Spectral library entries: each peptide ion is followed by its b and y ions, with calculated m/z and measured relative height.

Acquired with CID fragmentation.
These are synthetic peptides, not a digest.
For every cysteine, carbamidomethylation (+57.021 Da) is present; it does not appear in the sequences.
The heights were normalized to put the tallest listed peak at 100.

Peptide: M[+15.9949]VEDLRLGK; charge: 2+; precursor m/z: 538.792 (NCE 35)
204.134 5 y2
247.111 24 b2
293.705 3 y5 2+
317.218 11 y3
376.154 20 b3
380.687 1 b6 2+
415.740 8 y7 2+
465.739 7 b8 2+
473.319 19 y4
491.181 35 b4
586.404 64 y5
604.265 3 b5
701.430 45 y6
760.366 15 b6
830.473 100 y7
873.450 10 b7
929.541 7 y8
930.471 17 b8

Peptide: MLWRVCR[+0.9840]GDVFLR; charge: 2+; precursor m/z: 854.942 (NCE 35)
435.271 2 y3
534.340 39 y4
706.388 3 y6
846.411 100 b6
1003.496 2 b7
1175.545 28 b9
1274.613 1 b10
1421.682 1 b11
1534.766 3 b12

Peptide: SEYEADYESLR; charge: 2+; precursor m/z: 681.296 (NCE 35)
217.082 11 b2
288.203 6 y2
375.235 26 y3
380.145 15 b3
427.206 2 y7 2+
491.727 8 y8 2+
504.278 28 y4
509.188 31 b4
573.259 100 y9 2+
580.225 20 b5
637.780 6 y10 2+
667.341 38 y5
695.252 21 b6
782.368 49 y6
853.405 84 y7
858.315 35 b7
982.448 41 y8
987.358 21 b8
1074.390 7 b9
1145.511 60 y9
1187.474 12 b10

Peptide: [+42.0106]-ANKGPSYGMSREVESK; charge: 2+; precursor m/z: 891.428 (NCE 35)
356.193 5 b3
363.187 6 y3
413.214 17 b4
462.256 7 y4
510.267 2 b5
591.298 7 y5
596.282 3 b11 2+
597.299 3 b6
660.804 6 b12 2+
685.324 5 y12 2+
710.338 10 b13 2+
713.835 100 y13 2+
747.400 9 y6
760.362 7 b7
774.859 72 b14 2+
777.883 40 y14 2+
817.384 8 b8
818.375 48 b15 2+
834.432 42 y7
948.424 4 b9
965.472 14 y8
1022.494 64 y9
1185.557 15 y10
1191.557 9 b11
1272.589 9 y11
1320.600 17 b12
1369.642 72 y12
1419.669 22 b13
1426.663 99 y13
1548.711 21 b14
1554.758 3 y14
1635.743 2 b15

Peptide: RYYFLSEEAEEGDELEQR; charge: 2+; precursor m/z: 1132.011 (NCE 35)
432.220 1 y3
483.235 2 b3
545.304 14 y4
630.303 3 b4
674.347 66 y5
743.388 7 b5
789.374 3 y6
830.420 4 b6
846.395 31 y7
959.462 21 b7
975.438 20 y8
1044.955 2 b17 2+
1053.961 1 y17 2+
1088.505 32 b8
1104.480 5 y9
1159.542 6 b9
1175.517 28 y10
1288.584 30 b10
1304.560 16 y11
1417.627 37 b11
1433.603 4 y12
1474.649 4 b12
1520.635 11 y13
1589.675 100 b13
1633.719 6 y14
1718.718 20 b14
1780.787 3 y15
1831.802 6 b15
1943.850 11 y16
1960.845 28 b16

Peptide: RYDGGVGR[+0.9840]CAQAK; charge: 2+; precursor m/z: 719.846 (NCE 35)
218.150 4 y2
320.172 9 b2
346.208 5 y3
396.195 1 y7 2+
417.246 10 y4
435.199 100 b3
445.729 1 y8 2+
474.240 14 y9 2+
492.220 1 b4
547.246 2 b10 2+
549.242 5 b5
577.276 31 y5
611.275 4 b11 2+
646.794 7 b12 2+
648.310 20 b6
705.331 7 b7
791.383 7 y7
862.417 14 b8
890.451 1 y8
947.473 3 y9
1004.494 77 y10
1022.447 1 b9
1093.484 6 b10
1119.521 7 y11
1221.543 14 b11
1282.584 2 y12
1292.580 7 b12

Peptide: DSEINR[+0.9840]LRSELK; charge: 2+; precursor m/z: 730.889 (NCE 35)
260.197 27 y2
332.109 3 b3
389.239 3 y3
445.193 2 b4
476.271 92 y4
536.773 2 b9 2+
565.338 6 y9 2+
601.294 2 b10 2+
629.859 3 y10 2+
657.836 3 b11 2+
673.375 100 y11 2+
716.321 2 b6
829.405 3 b7
902.542 1 y7
985.506 18 b8
1016.585 4 y8
1072.538 3 b9
1201.581 40 b10
1314.665 24 b11